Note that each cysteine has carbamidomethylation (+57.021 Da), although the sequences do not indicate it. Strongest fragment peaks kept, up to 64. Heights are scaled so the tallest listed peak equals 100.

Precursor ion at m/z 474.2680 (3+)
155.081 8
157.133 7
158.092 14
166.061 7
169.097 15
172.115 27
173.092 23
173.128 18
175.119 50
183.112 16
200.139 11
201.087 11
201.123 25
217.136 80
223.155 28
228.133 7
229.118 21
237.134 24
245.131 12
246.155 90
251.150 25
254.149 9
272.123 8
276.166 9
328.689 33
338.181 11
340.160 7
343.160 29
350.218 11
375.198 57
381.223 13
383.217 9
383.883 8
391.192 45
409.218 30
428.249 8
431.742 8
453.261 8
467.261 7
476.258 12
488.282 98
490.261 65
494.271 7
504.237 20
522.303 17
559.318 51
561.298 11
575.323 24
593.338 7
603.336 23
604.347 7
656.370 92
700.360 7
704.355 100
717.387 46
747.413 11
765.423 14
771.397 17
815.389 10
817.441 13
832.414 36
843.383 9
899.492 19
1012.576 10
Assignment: ATVHIKDPALEAR
Probability: 0.99
Monoisotopic mass: 1419.7834 Da | Explained intensity: 58% | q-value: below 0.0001 | Protein: Uncharacterized protein (SPO3431, Q5LMY1) | Species: Ruegeria pomeroyi | Measured neutral mass: 1419.782 Da
Fragment ions:
155.081 8 b2-18
157.133 7 unknown
158.092 14 y1-17
166.061 7 unknown
169.097 15 PA internal
172.115 27 unknown
173.092 23 b2
173.128 18 TV-28 internal
175.119 50 y1
183.112 16 TV-18 internal
200.139 11 unknown
201.087 11 EA internal
201.123 25 TV internal
217.136 80 unknown
223.155 28 HI-28 internal
228.133 7 unknown
229.118 21 unknown
237.134 24 VH internal
245.131 12 unknown
246.155 90 y2
251.150 25 HI internal
254.149 9 b3-18
272.123 8 unknown
276.166 9 unknown
328.689 33 y6(2+)
338.181 11 TVH internal
340.160 7 unknown
343.160 29 unknown
350.218 11 VHI internal
375.198 57 y3
381.223 13 a4
383.217 9 b7(2+)
383.883 8 y10(3+)
391.192 45 unknown
409.218 30 b4
428.249 8 unknown
431.742 8 b8(2+)
453.261 8 unknown
467.261 7 b9(2+)
476.258 12 unknown
488.282 98 y4
490.261 65 unknown
494.271 7 HIKD internal
504.237 20 unknown
522.303 17 b5
559.318 51 y5
561.298 11 unknown
575.323 24 y10(2+)
593.338 7 unknown
603.336 23 unknown
604.347 7 unknown
656.370 92 y6
700.360 7 unknown
704.355 100 unknown
717.387 46 unknown
747.413 11 b7-18
765.423 14 b7
771.397 17 y7
815.389 10 unknown
817.441 13 unknown
832.414 36 unknown
843.383 9 unknown
899.492 19 y8
1012.576 10 y9

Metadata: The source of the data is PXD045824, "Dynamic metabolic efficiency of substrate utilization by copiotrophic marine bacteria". Organisms in this study: Alteromonas macleodii and Ruegeria pomeroyi DSS-3. Experimental condition: strain: DSS-3; material: cells; medium: acetate. The protease here was trypsin. MS used: Orbitrap Fusion.